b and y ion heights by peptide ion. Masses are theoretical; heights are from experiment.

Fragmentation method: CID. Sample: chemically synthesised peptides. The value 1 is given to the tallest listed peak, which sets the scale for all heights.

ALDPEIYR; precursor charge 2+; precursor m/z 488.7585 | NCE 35
175.12|0.01 = y1;
185.13|0.31 = b2;
300.16|0.54 = b3;
338.18|0.06 = y2;
339.18|0.15 = y5^2;
397.21|0.38 = b4;
451.27|0.02 = y3;
453.24|0.04 = y7^2;
580.31|0.02 = y4;
639.33|0.05 = b6;
677.36|0.97 = y5;
792.39|1.00 = y6;
802.40|0.02 = b7

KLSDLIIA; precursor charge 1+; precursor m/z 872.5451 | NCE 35
316.22|0.03 = y3;
429.31|0.10 = y4;
444.25|0.10 = b4;
557.33|0.10 = b5;
670.41|0.69 = b6;
744.45|0.03 = y7;
783.50|1.00 = b7

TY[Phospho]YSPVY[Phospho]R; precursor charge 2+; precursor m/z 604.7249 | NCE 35
175.12|0.04 = y1;
345.08|0.75 = b2;
418.15|0.18 = y2;
432.69|0.02 = y6^2;
508.15|0.47 = b3;
517.22|0.06 = y3;
554.20|0.05 = y7^2;
595.18|0.71 = b4;
614.27|0.83 = y4;
692.23|0.02 = b5;
701.30|0.65 = y5;
791.30|0.04 = b6;
864.37|1.00 = y6;
1034.33|0.06 = b7;
1107.39|0.01 = y7

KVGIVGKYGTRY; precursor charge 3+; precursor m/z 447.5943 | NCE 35
182.08|0.05 = y1;
228.17|0.02 = b2;
285.19|0.03 = b3;
330.16|0.25 = y5^2;
338.18|0.04 = y2;
341.73|0.02 = b7^2;
394.21|0.05 = y6^2;
398.28|0.05 = b4;
423.27|0.13 = b8^2;
439.23|0.07 = y3;
472.25|0.12 = y8^2;
496.25|0.38 = y4;
497.34|0.16 = b5;
528.80|0.03 = y9^2;
554.37|0.07 = b6;
557.31|0.97 = y10^2;
580.35|0.08 = b11^2;
606.84|1.00 = y11^2;
659.31|0.42 = y5;
682.46|0.13 = b7;
787.41|0.01 = y6;
844.43|0.05 = y7;
845.52|0.02 = b8;
943.50|0.01 = y8

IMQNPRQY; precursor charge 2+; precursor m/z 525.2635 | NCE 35
182.08|0.22 = y1;
245.13|0.27 = b2;
282.15|0.05 = y4^2;
310.14|0.11 = y2;
370.70|0.01 = b6^2;
373.19|0.24 = b3;
403.20|0.77 = y6^2;
434.73|0.72 = b7^2;
466.24|0.06 = y3;
468.72|0.26 = y7^2;
487.23|0.30 = b4;
563.29|0.72 = y4;
584.29|0.02 = b5;
677.34|0.75 = y5;
740.39|0.22 = b6;
805.40|1.00 = y6;
868.45|0.32 = b7;
936.44|0.07 = y7

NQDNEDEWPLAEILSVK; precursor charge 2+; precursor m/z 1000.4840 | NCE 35
333.21|0.06 = y3;
358.14|0.01 = b3;
446.30|0.06 = y4;
472.18|0.03 = b4;
559.38|0.13 = y5;
601.22|0.10 = b5;
688.42|0.15 = y6;
700.38|0.03 = y12^2;
716.25|0.08 = b6;
759.46|0.12 = y7;
821.92|0.01 = y14^2;
845.29|0.12 = b7;
872.55|0.04 = y8;
879.43|0.04 = y15^2;
969.60|1.00 = y9;
1031.37|0.19 = b8;
1128.42|0.01 = b9;
1155.68|0.27 = y10;
1241.51|0.03 = b10;
1284.72|0.09 = y11;
1312.54|0.05 = b11;
1399.75|0.09 = y12;
1441.59|0.04 = b12;
1667.75|0.01 = b14;
1757.86|0.03 = y15

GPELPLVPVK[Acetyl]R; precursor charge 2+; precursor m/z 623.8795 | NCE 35
284.12|0.14 = b3;
397.21|0.22 = b4;
425.78|0.04 = y7^2;
482.32|0.03 = y8^2;
494.26|0.02 = b5;
541.35|0.37 = y4;
607.34|0.05 = b6;
640.41|0.06 = y5;
706.41|0.29 = b7;
753.50|0.03 = y6;
850.55|1.00 = y7;
963.63|0.04 = y8;
1072.64|0.01 = b10

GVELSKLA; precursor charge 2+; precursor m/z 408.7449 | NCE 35
157.10|0.38 = b2;
203.14|0.20 = y2;
286.14|0.22 = b3;
307.68|0.04 = b6^2;
331.23|0.67 = y3;
364.22|0.33 = b7^2;
380.23|0.12 = y7^2;
399.22|0.66 = b4;
418.27|0.43 = y4;
486.26|0.17 = b5;
531.35|0.59 = y5;
614.35|0.32 = b6;
660.39|1.00 = y6;
727.43|0.57 = b7

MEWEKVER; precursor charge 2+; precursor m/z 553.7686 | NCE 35
175.12|0.06 = y1;
261.09|0.14 = b2;
304.16|0.08 = y2;
402.19|0.02 = b6^2;
403.23|0.23 = y3;
423.73|1.00 = y6^2;
447.17|0.10 = b3;
488.25|0.18 = y7^2;
531.32|0.43 = y4;
576.21|0.10 = b4;
660.37|0.37 = y5;
704.31|0.02 = b5;
803.38|0.04 = b6;
846.45|0.58 = y6;
932.42|0.07 = b7;
975.49|0.10 = y7

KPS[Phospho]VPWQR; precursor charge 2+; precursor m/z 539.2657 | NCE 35
175.12|0.17 = y1;
226.15|0.56 = b2;
246.61|0.03 = b4^2;
293.66|0.26 = y4^2;
295.14|0.12 = b5^2;
303.18|0.04 = y2;
343.19|0.04 = y5^2;
388.18|0.04 = b6^2;
393.15|0.07 = b3;
426.69|0.13 = y6^2;
452.21|0.09 = b7^2;
475.22|0.35 = y7^2;
489.26|0.73 = y3;
492.22|0.18 = b4;
586.31|1.00 = y4;
589.27|0.04 = b5;
685.38|0.37 = y5;
775.35|0.03 = b6;
852.38|0.62 = y6;
903.41|0.13 = b7;
949.43|0.05 = y7

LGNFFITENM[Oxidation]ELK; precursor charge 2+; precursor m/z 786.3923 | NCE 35
260.20|0.01 = y2;
285.16|0.04 = b3;
389.24|0.03 = y3;
432.22|0.10 = b4;
536.27|0.05 = y4;
570.78|0.01 = y9^2;
579.29|0.16 = b5;
644.32|0.03 = y10^2;
650.32|0.33 = y5;
692.38|0.20 = b6;
701.34|0.06 = y11^2;
729.85|0.05 = y12^2;
779.36|0.17 = y6;
793.42|0.01 = b7;
880.41|1.00 = y7;
922.47|0.06 = b8;
993.49|0.70 = y8;
1036.51|0.02 = b9;
1140.56|0.56 = y9;
1183.55|0.04 = b10;
1287.63|0.09 = y10;
1312.59|0.05 = b11;
1425.67|0.10 = b12

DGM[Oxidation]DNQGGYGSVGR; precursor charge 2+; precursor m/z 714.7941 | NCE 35
232.14|0.26 = y2;
320.09|0.06 = b3;
331.21|0.22 = y3;
418.24|0.24 = y4;
435.12|0.08 = b4;
475.26|0.87 = y5;
549.16|0.11 = b5;
628.77|0.17 = y12^2;
638.33|0.26 = y6;
657.28|0.12 = y13^2;
677.22|0.26 = b6;
695.35|0.31 = y7;
734.24|0.08 = b7;
752.37|1.00 = y8;
791.26|0.05 = b8;
880.43|0.29 = y9;
954.33|0.19 = b9;
994.47|0.29 = y10;
1011.35|0.07 = b10;
1098.38|0.08 = b11;
1109.50|0.20 = y11;
1197.45|0.16 = b12;
1254.47|0.04 = b13